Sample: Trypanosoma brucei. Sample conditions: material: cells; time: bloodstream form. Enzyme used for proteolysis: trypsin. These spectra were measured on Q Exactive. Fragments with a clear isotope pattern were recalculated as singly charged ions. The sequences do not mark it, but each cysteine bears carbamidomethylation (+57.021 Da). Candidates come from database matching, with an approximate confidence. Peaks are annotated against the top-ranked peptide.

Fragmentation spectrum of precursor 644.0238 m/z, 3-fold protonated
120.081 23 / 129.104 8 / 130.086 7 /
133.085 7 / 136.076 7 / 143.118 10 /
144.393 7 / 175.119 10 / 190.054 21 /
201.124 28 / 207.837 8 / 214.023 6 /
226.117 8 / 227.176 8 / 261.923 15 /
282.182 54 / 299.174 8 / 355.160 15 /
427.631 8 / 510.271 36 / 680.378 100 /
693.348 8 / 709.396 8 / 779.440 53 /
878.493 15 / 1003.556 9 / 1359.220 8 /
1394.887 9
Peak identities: 175.119 [y1 +R] | 510.271 [y4 +FST] | 680.378 [y6 +GL] | 779.440 [y7 +V] | 878.493 [y8 +V] | 201.124 [b2 +VT] | 282.182 [b3-H2O] | 226.117 [internal-PQ] | 355.160 [internal-EPQ] | 120.081 [imm F]
What it could be:
1) VTVVGLEPQEVVGLFSTR: good, 90%
Formula: C87H144N22O27
Precursor error: -3.9 ppm
Matched intensity: 68%
Cleavages seen: 6 of 17
Source protein: Calpain-like cysteine peptidase, putative (Tb11.01.5800, Q382B6)
Protein positions: 773-790
Protein's organism: Trypanosoma brucei